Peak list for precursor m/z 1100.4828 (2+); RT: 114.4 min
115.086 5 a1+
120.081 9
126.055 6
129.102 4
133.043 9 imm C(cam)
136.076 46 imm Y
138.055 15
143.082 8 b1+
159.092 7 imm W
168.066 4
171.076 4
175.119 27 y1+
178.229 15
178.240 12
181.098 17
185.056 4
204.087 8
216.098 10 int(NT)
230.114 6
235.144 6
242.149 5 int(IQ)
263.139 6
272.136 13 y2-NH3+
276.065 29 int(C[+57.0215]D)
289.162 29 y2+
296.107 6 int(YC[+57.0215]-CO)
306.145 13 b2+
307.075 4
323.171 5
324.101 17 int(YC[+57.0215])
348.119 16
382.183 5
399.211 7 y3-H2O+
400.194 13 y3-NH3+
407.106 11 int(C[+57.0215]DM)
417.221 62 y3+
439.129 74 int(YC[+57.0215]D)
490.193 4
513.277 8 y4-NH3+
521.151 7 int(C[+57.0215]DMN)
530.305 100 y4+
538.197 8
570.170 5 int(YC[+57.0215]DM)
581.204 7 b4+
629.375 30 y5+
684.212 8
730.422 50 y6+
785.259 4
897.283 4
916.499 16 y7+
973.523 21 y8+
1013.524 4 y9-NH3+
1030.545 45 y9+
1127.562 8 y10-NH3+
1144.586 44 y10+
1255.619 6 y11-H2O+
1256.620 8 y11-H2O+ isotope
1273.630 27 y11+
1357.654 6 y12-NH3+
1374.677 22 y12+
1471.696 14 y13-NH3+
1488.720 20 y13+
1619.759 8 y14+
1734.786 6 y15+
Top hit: [+43.0058]-VYC[+57.0215]DMNTENGGWTVIQNR
Probability: 80%
Alternative assignments: other 20%
Neutral mass: 2198.951 Da

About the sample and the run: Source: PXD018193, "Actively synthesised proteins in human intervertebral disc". Species sampled: Homo sapiens. Conditions of this sample: material: nucleus pulposus; treatment: ex vivo explant culture with heavy arginine and lysine in hypoxia (1% oxygen); time: 7 days; medium: arginine- and lysine-free alpha-MEM with 10% dialysed FBS, Arg6 and Lys4. Protease used: trypsin. Recorded with HCD fragmentation (instrument: Orbitrap Fusion Lumos).